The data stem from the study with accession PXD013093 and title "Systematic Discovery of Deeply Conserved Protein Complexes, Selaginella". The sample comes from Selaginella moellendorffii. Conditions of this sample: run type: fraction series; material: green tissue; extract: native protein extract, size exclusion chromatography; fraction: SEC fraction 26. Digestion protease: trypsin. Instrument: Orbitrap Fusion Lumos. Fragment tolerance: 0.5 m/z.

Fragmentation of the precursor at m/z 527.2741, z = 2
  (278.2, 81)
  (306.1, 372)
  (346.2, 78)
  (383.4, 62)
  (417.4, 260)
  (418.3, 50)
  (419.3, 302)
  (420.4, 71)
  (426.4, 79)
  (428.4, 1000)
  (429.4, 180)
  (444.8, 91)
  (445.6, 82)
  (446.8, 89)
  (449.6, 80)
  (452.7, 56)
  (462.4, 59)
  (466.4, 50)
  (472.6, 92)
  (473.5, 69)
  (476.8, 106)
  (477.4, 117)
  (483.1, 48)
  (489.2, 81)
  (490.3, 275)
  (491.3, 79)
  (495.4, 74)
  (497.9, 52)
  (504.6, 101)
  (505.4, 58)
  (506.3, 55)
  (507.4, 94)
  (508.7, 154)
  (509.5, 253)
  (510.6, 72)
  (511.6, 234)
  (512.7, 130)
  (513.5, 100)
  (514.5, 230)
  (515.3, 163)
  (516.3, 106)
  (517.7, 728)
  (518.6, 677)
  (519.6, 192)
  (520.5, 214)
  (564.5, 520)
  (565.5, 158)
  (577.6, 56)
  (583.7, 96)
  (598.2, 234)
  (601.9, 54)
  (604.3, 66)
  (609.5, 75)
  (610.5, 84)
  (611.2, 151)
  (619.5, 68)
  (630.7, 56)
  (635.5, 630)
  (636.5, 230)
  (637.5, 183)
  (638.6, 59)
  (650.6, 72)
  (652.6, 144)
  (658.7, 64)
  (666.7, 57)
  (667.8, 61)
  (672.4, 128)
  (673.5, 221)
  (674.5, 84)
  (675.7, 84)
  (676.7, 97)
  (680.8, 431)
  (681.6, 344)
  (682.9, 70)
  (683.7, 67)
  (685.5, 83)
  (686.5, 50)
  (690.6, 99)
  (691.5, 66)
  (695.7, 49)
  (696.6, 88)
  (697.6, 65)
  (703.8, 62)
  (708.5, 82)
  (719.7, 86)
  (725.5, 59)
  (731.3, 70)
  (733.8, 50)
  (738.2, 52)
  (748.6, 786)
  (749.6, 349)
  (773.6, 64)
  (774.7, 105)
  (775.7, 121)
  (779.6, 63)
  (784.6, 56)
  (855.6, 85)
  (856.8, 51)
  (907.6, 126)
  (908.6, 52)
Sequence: SW[Dioxidation]LAFAAQK, 0.90
PTMs: dioxidation on W2; Elemental formula: C49H72N12O14; Monoisotopic mass: 1052.5291 Da; Mass error: +4.3 ppm; Explained intensity: 31%; Cleavages seen: 7 of 8; Precursor neutral mass: 1052.534 Da
Annotation:
a2: 278.2
b2: 306.1
y3: 346.2
y4: 417.4
y4 iso1: 418.3
b3: 419.3
b3 iso1: 420.4
b4: 490.3
b4 iso1: 491.3
y5: 564.5
y5 iso1: 565.5
b5-H2O: 619.5
y6: 635.5
y6 iso1: 636.5
b6: 708.5
y7: 748.6
y7 iso1: 749.6
b7: 779.6
b8: 907.6
b8 iso1: 908.6